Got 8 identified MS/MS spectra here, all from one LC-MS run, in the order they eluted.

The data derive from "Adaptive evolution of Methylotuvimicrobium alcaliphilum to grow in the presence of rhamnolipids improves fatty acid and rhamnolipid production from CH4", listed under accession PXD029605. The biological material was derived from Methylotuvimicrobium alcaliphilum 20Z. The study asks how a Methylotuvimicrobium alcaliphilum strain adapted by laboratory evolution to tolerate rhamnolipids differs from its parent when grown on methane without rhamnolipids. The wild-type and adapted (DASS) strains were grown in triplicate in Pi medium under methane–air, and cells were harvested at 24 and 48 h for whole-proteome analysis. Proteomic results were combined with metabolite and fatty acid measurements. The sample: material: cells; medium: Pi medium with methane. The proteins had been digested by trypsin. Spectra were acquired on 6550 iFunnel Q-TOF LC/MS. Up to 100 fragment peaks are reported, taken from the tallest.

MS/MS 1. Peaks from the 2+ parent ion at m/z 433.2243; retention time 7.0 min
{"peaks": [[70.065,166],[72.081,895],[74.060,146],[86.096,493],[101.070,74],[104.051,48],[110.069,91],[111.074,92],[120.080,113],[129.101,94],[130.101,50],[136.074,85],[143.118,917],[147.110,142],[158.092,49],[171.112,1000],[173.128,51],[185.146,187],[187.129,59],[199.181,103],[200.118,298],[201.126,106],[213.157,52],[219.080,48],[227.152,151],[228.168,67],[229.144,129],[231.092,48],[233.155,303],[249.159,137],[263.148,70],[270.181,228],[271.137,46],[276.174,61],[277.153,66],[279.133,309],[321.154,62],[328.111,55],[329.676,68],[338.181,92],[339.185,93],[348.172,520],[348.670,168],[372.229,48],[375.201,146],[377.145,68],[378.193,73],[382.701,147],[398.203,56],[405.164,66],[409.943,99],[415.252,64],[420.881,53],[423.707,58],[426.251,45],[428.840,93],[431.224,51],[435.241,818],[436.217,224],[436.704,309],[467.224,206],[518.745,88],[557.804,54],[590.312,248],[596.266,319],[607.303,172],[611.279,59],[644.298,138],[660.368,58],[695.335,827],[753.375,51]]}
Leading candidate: AVVEEYR (prob. 0.95)
From protein: Small ribosomal subunit protein uS15 (rpsO, G4T3D8)
Ion assignments: 338.18 y(2), 467.22 y(3), 596.27 y(4), 695.34 y(5), 348.17 y(5)++, 171.11 b(2), 270.18 b(3), 158.09 y(1)-NH3, 321.15 y(2)-NH3, 143.12 a(2), 72.08 imm. V, 136.07 imm. Y

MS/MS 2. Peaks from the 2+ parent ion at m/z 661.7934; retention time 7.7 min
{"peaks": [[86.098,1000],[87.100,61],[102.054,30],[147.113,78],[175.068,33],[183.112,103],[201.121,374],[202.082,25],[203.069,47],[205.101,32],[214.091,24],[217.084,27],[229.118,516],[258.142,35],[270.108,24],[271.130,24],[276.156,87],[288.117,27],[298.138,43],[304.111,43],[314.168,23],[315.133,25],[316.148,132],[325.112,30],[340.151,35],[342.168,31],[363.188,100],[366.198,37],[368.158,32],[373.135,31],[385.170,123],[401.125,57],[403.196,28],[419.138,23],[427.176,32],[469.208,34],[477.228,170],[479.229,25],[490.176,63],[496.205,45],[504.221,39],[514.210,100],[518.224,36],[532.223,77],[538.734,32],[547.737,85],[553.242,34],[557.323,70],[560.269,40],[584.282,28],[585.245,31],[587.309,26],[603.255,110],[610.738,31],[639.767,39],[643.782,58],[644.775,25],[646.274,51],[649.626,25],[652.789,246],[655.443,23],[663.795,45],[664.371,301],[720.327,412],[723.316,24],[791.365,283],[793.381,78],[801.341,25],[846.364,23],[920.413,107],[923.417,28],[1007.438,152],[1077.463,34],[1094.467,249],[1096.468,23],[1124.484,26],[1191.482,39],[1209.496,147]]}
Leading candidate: IDSSEAGWNSEK (prob. 0.99)
From protein: Glutamine synthetase (glnA, G4T2S0)
Ion assignments: 147.11 y(1), 276.16 y(2), 363.19 y(3), 477.23 y(4), 720.33 y(6), 791.37 y(7), 920.41 y(8), 1007.44 y(9), 504.22 y(9)++, 1094.47 y(10), 547.74 y(10)++, 1209.50 y(11), 229.12 b(2), 316.15 b(3), 532.22 b(5), 603.26 b(6), 846.36 b(8), 258.14 y(2)-H2O, 646.27 y(5)-NH3, 1077.46 y(10)-NH3, 538.73 y(10)-H2O++, 1191.48 y(11)-H2O, 298.14 b(3)-H2O, 385.17 b(4)-H2O, 514.21 b(5)-H2O, 585.25 b(6)-H2O, 201.12 a(2), 652.79 p-H2O++, 175.07 internal SS, 202.08 internal NS, 270.11 internal SEA-H2O, 288.12 internal SEA, 304.11 internal SSE, 419.14 internal DSSE, 86.10 imm. L/I, 102.05 imm. E, 87.10 imm. L/I iso1

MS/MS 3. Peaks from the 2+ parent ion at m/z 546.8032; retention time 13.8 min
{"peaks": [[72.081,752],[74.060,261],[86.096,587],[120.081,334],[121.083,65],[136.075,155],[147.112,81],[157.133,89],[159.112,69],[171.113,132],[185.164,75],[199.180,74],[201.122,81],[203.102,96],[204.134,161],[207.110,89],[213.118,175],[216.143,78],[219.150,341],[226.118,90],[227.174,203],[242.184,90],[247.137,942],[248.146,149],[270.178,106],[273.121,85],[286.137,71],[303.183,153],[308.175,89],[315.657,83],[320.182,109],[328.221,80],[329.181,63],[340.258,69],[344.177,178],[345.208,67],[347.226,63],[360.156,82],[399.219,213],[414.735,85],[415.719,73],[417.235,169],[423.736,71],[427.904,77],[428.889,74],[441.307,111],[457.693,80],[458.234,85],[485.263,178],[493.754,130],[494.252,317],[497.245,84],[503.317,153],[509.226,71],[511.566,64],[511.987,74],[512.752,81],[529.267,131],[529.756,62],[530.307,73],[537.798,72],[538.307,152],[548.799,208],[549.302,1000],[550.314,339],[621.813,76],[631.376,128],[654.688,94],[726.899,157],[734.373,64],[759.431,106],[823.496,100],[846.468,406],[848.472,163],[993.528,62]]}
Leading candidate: VFSQGASLVGK (prob. 0.99)
From protein: 2,3-bisphosphoglycerate-independent phosphoglycerate mutase (pgm3, G4T030)
Ion assignments: 147.11 y(1), 204.13 y(2), 503.32 y(5), 631.38 y(7), 759.43 y(8), 846.47 y(9), 423.74 y(9)++, 993.53 y(10), 414.74 y(9)-H2O++, 219.15 a(2), 537.80 p-H2O++, 270.18 internal LVG, 273.12 internal SQG, 329.18 internal GASL, 72.08 imm. V, 86.10 imm. L/I, 120.08 imm. F, 121.08 imm. F iso1

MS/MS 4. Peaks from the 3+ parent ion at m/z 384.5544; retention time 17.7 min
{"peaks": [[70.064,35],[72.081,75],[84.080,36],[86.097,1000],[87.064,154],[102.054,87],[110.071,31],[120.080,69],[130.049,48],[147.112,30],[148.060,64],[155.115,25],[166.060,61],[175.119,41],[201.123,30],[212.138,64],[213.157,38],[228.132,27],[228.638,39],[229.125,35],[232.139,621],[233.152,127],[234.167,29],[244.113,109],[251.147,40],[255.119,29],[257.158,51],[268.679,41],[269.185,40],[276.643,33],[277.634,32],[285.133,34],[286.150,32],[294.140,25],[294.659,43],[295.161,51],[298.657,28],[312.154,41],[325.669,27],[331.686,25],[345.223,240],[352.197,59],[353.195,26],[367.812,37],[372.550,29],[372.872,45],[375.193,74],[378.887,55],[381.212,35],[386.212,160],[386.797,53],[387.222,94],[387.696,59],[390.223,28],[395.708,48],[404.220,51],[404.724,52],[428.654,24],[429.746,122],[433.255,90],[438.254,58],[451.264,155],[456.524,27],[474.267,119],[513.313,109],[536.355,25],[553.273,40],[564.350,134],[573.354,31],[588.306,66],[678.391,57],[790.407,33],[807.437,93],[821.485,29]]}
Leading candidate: IHTVLNELGR (prob. 0.99)
From protein: Large ribosomal subunit protein uL29 (rpmC, G4STL0)
Ion assignments: 175.12 y(1), 232.14 y(2), 345.22 y(3), 474.27 y(4), 588.31 y(5), 294.66 y(5)++, 251.15 b(2), 352.20 b(3), 451.26 b(4), 564.35 b(5), 678.39 b(6), 807.44 b(7), 404.22 b(7)++, 229.13 y(4)-NH3++, 433.26 b(4)-H2O, 790.41 b(7)-NH3, 395.71 b(7)-NH3++, 536.36 a(5), 201.12 internal TV, 213.16 internal VL, 228.13 internal LN, 72.08 imm. V, 86.10 imm. L/I, 102.05 imm. E, 110.07 imm. H, 404.72 b(7)++ iso1

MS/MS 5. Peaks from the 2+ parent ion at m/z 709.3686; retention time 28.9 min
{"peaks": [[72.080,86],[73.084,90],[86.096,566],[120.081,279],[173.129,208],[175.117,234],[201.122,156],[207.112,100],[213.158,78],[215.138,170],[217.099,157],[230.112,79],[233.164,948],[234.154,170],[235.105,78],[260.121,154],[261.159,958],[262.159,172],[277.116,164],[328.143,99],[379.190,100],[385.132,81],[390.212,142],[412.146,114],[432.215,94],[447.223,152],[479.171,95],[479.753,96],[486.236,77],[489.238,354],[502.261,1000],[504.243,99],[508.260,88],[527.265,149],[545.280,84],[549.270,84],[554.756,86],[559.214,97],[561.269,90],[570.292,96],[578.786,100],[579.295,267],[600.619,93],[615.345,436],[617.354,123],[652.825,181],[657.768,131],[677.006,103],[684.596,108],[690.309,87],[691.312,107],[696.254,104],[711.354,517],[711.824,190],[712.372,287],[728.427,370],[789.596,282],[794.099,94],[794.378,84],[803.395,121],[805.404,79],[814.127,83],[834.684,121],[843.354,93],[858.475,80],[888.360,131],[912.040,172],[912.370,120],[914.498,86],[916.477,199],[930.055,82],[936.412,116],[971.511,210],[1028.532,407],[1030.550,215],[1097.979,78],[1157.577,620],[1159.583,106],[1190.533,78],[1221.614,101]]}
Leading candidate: IFEGGGEILPTER (prob. 0.99)
From protein: Na(+)-translocating NADH-quinone reductase subunit F (nqrF, G4STF8)
Ion assignments: 175.12 y(1), 502.26 y(4), 615.35 y(5), 728.43 y(6), 914.50 y(8), 971.51 y(9), 1028.53 y(10), 1157.58 y(11), 579.30 y(11)++, 652.83 y(12)++, 261.16 b(2), 447.22 b(4), 504.24 b(5), 561.27 b(6), 690.31 b(7), 803.40 b(8), 916.48 b(9), 570.29 y(11)-H2O++, 486.24 b(5)-H2O, 233.16 a(2), 277.12 internal FE, 86.10 imm. L/I, 120.08 imm. F

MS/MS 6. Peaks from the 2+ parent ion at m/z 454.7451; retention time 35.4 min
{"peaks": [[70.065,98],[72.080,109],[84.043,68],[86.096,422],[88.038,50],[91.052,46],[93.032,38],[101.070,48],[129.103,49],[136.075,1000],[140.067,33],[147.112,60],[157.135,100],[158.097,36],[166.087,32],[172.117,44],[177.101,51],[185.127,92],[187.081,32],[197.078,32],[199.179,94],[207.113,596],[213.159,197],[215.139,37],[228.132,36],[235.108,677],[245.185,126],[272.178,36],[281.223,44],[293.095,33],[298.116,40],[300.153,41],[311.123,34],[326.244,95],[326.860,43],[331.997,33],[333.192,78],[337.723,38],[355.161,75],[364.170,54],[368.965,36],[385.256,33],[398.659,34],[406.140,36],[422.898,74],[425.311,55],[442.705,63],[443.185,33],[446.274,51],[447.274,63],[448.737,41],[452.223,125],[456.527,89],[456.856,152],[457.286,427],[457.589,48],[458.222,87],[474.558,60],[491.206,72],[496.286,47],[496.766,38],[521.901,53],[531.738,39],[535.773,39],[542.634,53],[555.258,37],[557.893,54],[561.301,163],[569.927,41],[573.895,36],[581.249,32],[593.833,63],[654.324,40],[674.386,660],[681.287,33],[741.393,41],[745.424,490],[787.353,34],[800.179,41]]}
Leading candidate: YALDLWK (prob. 0.99)
From protein: Protein MxaR involved in methanol oxidation (mxaR, G4SV09)
Ion assignments: 147.11 y(1), 333.19 y(2), 446.27 y(3), 561.30 y(4), 674.39 y(5), 745.42 y(6), 235.11 b(2), 129.10 y(1)-H2O, 207.11 a(2), 157.14 internal AL-CO, 185.13 internal AL, 300.15 internal ALD, 86.10 imm. L/I, 88.04 imm. D, 136.08 imm. Y

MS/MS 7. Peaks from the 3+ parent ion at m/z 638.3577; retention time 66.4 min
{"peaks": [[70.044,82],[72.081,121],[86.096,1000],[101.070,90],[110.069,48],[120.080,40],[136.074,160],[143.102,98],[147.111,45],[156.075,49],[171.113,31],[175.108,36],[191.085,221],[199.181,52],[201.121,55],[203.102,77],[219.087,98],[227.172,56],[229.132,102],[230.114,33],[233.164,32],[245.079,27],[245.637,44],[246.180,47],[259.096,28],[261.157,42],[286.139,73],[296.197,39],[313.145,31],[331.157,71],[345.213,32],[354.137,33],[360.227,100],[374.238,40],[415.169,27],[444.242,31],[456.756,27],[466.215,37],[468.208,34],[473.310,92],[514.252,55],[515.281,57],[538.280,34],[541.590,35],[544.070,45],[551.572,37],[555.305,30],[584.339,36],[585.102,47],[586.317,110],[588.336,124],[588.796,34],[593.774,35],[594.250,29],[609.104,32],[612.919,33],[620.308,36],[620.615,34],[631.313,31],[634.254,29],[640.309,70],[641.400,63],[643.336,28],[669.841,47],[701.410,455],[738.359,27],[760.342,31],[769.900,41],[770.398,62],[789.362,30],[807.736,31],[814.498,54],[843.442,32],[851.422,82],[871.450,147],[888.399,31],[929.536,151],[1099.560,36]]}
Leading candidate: TTQIAADLGLDIIDVQVK (prob. 0.99)
From protein: Protein HflC (hflC, G4T2J7)
Ion assignments: 147.11 y(1), 246.18 y(2), 374.24 y(3), 473.31 y(4), 588.34 y(5), 701.41 y(6), 814.50 y(7), 929.54 y(8), 203.10 b(2), 331.16 b(3), 444.24 b(4), 515.28 b(5), 586.32 b(6), 871.45 b(9), 1099.56 b(11), 456.76 y(8)-NH3++, 313.15 b(3)-H2O, 175.11 a(2), 171.11 internal LG, 199.18 internal II-CO, 227.17 internal II, 230.11 internal TQ, 286.14 internal DLG, 72.08 imm. V, 86.10 imm. L/I, 101.07 imm. Q

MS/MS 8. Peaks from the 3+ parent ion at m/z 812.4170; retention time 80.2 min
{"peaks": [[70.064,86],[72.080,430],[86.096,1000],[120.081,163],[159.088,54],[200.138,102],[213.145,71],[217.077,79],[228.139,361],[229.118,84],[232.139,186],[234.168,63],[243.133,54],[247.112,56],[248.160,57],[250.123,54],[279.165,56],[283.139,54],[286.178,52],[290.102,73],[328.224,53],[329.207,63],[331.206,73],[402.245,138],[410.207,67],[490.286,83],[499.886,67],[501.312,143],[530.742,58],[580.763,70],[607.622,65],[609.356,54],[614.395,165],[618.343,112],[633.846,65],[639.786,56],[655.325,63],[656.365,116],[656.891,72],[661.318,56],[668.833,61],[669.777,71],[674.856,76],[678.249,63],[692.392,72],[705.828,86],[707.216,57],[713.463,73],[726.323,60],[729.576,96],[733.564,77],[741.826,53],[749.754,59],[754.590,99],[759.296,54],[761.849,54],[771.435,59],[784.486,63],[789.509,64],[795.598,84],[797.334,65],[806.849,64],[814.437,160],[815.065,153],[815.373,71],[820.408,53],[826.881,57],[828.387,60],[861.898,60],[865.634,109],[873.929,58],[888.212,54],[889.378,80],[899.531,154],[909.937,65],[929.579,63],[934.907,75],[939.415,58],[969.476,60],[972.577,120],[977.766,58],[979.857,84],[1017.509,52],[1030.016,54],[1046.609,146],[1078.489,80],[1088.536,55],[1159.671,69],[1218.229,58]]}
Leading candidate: VSFEGDKAPESEIFDAVLVAVGR (prob. 0.90)
From protein: Dihydrolipoyl dehydrogenase (pdhD, G4SWZ1)
Ion assignments: 232.14 y(2), 331.21 y(3), 402.25 y(4), 501.31 y(5), 614.40 y(6), 713.46 y(7), 784.49 y(8), 899.53 y(9), 1046.61 y(10), 1159.67 y(11), 530.74 b(10)++, 861.90 b(16)++, 1017.51 b(19)++, 70.06 imm. P, 72.08 imm. V, 86.10 imm. L/I, 120.08 imm. F